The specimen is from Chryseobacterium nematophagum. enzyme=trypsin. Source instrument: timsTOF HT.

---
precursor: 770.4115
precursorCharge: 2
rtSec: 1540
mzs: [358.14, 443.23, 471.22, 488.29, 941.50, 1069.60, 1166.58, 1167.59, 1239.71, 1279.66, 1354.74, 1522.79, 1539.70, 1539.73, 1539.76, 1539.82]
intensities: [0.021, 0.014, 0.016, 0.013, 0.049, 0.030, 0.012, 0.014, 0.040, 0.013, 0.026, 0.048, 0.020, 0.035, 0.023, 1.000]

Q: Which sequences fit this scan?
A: NADGIKPIQDNINK (confidence 99%)

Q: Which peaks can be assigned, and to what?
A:
488.29 → y4
941.50 → y8
1069.60 → y9 +K
1239.71 → y11 +GI
1354.74 → y12 +D
358.14 → b4
471.22 → b5 +I
1166.58 → b11
1279.66 → b12 +I
443.23 → a5
1539.82 → parent
1167.59 → b11 M+1

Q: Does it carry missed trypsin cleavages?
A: There are none.

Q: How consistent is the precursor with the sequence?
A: m/z (calc) = 770.4099; error = +2.1 ppm.

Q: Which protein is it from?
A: M13 family peptidase (D1632_14295, A0A3M7L7M8), residues 123 to 136 (shared; other genes: 1).